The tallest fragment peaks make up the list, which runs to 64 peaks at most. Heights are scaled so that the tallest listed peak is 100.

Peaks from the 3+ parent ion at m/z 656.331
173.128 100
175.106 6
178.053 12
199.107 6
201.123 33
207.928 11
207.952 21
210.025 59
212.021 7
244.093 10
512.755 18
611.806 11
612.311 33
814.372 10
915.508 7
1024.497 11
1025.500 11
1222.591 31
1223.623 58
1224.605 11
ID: SITTGDAVPTPLHDETGAGK
Est. probability: 60%
Competing matches: none
Peak annotations: a2 = 173.13; int PT = 199.11; b2 = 201.12; int GDA = 244.09; y10++ = 512.76; y12++ = 611.81; y8 = 814.37; y10 = 1024.50; y10 13C = 1025.50; y12 = 1222.59

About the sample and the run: The sample originates from Amycolatopsis mediterranei S699. Proteome profiling compares wild type Amycolatopsis mediterranei S699 with the mutant DCO#34, which produces 24-desmethylrifamycin B, at 42 h and 96 h of growth to study how rifamycin and its analog are made. A strain that does not produce the analog serves as negative control. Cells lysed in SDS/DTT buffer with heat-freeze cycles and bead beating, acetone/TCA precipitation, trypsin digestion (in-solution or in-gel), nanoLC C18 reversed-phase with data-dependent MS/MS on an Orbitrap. Digestion enzyme: trypsin. Spectra were acquired on Q Exactive.